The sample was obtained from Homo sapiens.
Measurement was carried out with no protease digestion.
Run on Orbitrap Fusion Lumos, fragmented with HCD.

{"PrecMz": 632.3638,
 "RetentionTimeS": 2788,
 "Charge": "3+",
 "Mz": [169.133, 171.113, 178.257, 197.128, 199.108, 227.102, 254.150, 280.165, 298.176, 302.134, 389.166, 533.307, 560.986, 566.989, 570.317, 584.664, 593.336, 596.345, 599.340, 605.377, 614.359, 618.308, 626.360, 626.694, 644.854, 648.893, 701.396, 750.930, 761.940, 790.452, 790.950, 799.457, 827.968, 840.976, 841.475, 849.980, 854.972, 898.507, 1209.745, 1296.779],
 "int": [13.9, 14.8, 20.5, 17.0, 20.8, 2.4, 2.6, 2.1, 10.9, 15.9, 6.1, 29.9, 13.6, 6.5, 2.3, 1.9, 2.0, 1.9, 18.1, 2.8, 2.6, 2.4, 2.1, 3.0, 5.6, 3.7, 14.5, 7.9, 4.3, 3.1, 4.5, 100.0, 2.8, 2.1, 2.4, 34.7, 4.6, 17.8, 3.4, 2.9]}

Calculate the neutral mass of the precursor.
The neutral mass is 1894.070 Da, from (m/z − 1.00728) × 3.

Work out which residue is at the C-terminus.
That is glycine (G).

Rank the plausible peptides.
1. VPTPVITWRKVTKSPEG: high, 99%

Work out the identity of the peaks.
a2 (169.133), internal PT-CO (171.113), b2 (197.128), internal PT (199.108), internal PE (227.102), b3-H2O (280.165), b3 (298.176), y3 (302.134), y4 (389.166), y14+++ (533.307), y15+++ (566.989), y16+++ (599.340), y6 (618.308), prec-H2O+++ (626.360), prec-NH3+++ (626.694), y11++ (644.854), y12++ (701.396), y13++ (750.930), y14-H2O++ (790.452), y14-NH3++ (790.950), y14++ (799.457), y15-H2O++ (840.976), y15-NH3++ (841.475), y15++ (849.980), y16++ (898.507)